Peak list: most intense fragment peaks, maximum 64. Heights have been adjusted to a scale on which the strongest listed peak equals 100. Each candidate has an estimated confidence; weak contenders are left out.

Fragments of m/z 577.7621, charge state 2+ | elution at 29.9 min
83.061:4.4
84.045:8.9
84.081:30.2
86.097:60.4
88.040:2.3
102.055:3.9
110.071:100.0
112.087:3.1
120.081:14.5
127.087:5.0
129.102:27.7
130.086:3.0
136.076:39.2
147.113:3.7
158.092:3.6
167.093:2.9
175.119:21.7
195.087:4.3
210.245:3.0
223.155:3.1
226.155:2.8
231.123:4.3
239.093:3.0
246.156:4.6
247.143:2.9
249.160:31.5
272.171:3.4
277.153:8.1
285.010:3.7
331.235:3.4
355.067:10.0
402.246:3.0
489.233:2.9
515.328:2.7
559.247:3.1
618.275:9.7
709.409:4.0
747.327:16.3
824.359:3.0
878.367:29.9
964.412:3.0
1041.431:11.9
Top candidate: IYMEENEAR
Certainty: secure, 99%
Monoisotopic mass: 1153.5074 Da; Precursor error: +2.0 ppm; Intensity explained: 47%; Bonds covered: 5 of 8; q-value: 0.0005; Source protein: ENPP1-3/EXOG-like endonuclease/phosphodiesterase domain-containing protein (DPMN_104842, A0A9D4HG39); Protein's organism: Dreissena polymorpha
Interpreted peaks: 84.045 -> Imm-E-H2O; 86.097 -> Imm-L/I; 102.055 -> Imm-E; 112.087 -> Imm-R-NH3; 136.076 -> Imm-Y; 158.092 -> y1-NH3; 175.119 -> y1; 246.156 -> y2; 249.160 -> a2; 277.153 -> b2; 747.327 -> y6; 878.367 -> y7; 1041.431 -> y8

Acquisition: The analysed material came from Dreissena polymorpha. Proteins were proteolysed with trypsin. For these measurements the instrument was Q Exactive HF.